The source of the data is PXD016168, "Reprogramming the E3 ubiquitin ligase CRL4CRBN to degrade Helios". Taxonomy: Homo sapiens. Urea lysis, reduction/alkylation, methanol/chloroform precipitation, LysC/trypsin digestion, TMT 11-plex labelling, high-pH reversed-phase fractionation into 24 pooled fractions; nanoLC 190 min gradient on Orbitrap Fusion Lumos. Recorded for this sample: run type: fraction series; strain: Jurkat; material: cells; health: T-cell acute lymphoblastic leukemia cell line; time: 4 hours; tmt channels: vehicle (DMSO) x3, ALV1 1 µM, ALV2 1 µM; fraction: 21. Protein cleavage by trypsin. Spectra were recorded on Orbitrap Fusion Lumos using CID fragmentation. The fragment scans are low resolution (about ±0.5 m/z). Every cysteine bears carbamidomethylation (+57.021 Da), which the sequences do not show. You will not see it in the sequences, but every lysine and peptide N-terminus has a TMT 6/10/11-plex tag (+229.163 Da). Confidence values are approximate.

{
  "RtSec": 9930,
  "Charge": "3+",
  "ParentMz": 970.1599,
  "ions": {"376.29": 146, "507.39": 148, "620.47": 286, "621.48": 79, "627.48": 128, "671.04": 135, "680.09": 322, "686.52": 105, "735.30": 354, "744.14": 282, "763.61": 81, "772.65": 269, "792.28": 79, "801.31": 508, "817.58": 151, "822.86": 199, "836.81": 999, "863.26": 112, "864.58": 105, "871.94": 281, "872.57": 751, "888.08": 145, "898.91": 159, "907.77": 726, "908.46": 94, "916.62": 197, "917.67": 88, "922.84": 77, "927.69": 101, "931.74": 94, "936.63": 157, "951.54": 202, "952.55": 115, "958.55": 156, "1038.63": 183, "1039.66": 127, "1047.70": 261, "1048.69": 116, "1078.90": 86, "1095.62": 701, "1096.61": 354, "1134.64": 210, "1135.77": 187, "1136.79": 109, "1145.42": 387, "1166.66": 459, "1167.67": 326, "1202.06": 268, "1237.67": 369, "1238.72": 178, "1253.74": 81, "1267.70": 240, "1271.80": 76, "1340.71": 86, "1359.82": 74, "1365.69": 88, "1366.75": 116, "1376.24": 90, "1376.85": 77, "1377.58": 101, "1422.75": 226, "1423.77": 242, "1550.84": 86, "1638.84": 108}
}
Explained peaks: 376.29 is y1, 507.39 is y2, 620.47 is y3, 735.30 is y4, 864.58 is y5, 951.54 is y6, 1038.63 is y7, 1095.62 is y8, 1166.66 is y9, 1237.67 is y10, 1365.69 is y12, 1422.75 is y13, 1550.84 is y14, 888.08 is y16^2, 931.74 is y17^2, 686.52 is b4, 817.58 is b5, 916.62 is b6, 1047.70 is b7, 1134.64 is b8, 1271.80 is b9, 680.09 is b10^2, 744.14 is b11^2, 772.65 is b12^2, 801.31 is b13^2, 836.81 is b14^2, 871.94 is b15^2, 907.77 is b16^2, 1145.42 is b21^2, 1202.06 is b22^2, 1253.74 is b9-H2O, 1340.71 is b10-H2O, 763.61 is b12-H2O^2, 621.48 is y3 iso1, 917.67 is b6 iso1, 952.55 is y6 iso1, 1039.66 is y7 iso1, 1048.69 is b7 iso1, 1096.61 is y8 iso1, 1135.77 is b8 iso1, 1167.67 is y9 iso1, 1238.72 is y10 iso1, 1423.77 is y13 iso1
Possible sequences: {"LLTEMVMSHSQGGAAAGSSEDLMK": "near certain, 99%"}
Modified residues: only the fixed ones; Molecular formula: C116[13C]8H208N30[15N]2O41S3; Theoretical neutral mass: 2907.4546 Da; Source protein: ADP-ribosylation factor-binding protein GGA1 (GGA1, Q9UJY5); Position in protein: 227-250; Observed mass: 2907.458 Da; Residues the ladder does not order: L1-E4